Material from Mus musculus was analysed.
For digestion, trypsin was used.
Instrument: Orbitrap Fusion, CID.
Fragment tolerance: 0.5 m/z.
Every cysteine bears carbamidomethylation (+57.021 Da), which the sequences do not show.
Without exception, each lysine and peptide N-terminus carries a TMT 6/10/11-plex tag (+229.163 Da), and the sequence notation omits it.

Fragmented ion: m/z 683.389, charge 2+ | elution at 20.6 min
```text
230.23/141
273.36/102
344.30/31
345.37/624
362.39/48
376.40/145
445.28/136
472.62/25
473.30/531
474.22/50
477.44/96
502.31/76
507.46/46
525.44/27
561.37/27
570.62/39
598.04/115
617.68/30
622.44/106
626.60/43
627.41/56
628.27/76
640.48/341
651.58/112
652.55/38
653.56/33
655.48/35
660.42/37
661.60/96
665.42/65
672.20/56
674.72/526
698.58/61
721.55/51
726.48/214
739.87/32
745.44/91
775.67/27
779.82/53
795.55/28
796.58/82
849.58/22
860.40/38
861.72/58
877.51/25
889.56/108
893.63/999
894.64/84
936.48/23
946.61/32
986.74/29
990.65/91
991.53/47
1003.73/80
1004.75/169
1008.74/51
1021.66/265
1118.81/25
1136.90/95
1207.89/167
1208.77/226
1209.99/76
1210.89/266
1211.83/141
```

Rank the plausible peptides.
DQPGVYTK [0.99]

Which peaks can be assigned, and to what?
376.40 = y1 | 477.44 = y2 | 640.48 = y3 | 796.58 = y5 | 893.63 = y6 | 1021.66 = y7 | 345.37 = b1 | 473.30 = b2 | 627.41 = b4 | 726.48 = b5 | 889.56 = b6 | 990.65 = b7 | 622.44 = y3-H2O | 721.55 = y4-H2O | 1003.73 = y7-H2O | 445.28 = a2 | 698.58 = a5 | 674.72 = parent-H2O++ | 474.22 = b2 iso1 | 894.64 = y6 iso1 | 991.53 = b7 iso1

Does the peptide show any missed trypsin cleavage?
Missed cleavages: none.

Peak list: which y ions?
y1, y2, y3, y5, y6 and y7.